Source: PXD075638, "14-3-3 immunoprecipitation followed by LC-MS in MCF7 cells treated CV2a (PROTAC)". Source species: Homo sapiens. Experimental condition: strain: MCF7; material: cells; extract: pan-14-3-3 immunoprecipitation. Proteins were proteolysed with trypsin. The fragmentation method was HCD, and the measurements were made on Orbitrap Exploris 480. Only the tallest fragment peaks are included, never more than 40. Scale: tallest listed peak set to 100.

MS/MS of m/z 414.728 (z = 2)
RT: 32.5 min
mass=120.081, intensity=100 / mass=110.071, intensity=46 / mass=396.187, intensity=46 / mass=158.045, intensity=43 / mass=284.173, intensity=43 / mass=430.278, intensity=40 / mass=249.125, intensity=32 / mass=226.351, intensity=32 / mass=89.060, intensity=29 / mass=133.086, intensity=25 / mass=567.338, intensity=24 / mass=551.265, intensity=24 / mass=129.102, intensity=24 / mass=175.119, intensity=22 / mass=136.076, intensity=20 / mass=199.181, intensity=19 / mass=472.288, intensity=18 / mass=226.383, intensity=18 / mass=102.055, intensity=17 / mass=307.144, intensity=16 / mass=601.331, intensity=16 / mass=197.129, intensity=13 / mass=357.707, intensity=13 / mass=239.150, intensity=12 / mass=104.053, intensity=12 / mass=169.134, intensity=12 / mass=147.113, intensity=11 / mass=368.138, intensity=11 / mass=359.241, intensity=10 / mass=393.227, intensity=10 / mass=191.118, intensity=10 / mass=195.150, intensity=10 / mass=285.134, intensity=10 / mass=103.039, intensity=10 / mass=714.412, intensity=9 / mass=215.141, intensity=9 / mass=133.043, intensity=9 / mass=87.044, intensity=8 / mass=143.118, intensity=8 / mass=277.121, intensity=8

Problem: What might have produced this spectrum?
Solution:
* (+43.01)-AFHAALR | 85%

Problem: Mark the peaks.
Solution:
| m/z | ion |
|---|---|
| 120.081 | imm. F |
| 110.071 | imm. H |
| 284.173 | y5++ |
| 430.278 | y4 |
| 567.338 | y5 |
| 175.119 | y1 |
| 357.707 | y6++ |
| 359.241 | y3 |
| 393.227 | internal-HAAL |
| 714.412 | y6 |

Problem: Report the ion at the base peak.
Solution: For m/z 120.081, the assignment is imm. F: the immonium ion of phenylalanine.